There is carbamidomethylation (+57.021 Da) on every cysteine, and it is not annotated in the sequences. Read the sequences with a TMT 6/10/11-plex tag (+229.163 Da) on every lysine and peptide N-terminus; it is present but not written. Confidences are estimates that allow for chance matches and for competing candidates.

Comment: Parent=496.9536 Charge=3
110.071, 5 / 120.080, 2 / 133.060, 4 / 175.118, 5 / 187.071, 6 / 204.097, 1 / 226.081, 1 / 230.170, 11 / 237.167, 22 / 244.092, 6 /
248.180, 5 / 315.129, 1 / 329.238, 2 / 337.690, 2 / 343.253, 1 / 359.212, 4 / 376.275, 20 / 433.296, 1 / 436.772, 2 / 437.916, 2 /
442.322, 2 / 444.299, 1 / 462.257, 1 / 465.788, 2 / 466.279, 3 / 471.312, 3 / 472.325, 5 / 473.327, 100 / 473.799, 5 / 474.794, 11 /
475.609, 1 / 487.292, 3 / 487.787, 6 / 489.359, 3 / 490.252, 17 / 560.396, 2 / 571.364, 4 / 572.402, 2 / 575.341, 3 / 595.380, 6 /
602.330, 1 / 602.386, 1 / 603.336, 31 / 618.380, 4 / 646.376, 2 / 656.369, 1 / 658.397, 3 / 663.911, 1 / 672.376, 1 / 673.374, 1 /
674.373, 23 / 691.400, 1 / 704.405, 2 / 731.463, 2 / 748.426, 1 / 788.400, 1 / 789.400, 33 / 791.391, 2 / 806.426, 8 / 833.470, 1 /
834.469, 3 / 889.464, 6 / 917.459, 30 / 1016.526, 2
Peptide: EMIADQVPK (firm)
Modifications: only the fixed ones | Elemental formula: C60[13C]8H115N13[15N]2O19S | Theoretical neutral mass: 1487.8423 Da | Matched intensity: 72% | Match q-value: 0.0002 | Protein match: dynamin GTPase (CTHT_0059440, G0SER5) | Location: 717-725 | Species: Chaetomium thermophilum | Neutral mass: 1487.839 Da | Order not fixed by the main ion series: none
Assignments:
187.071,int. AD
230.170,whole tag
237.167,y2 2+
244.092,int. DQ
315.129,int. ADQ
359.212,b1
376.275,y1
462.257,a2
473.327,y2
490.252,b2
575.341,a3
603.336,b3
646.376,a4
674.373,b4
789.400,b5
889.464,a6
917.459,b6
1016.526,b7

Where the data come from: Organism: Thermochaetoides thermophila. Experimental condition: strain: CGMCC 3.17990; material: mycelium; medium: CCM medium; time: 3 days growth; temperature: 30, 50 and 55 °C mixed in one TMT set; fraction: 14. The proteins underwent trypsin digestion. MS instrument: Q Exactive Plus | fragmentation: HCD.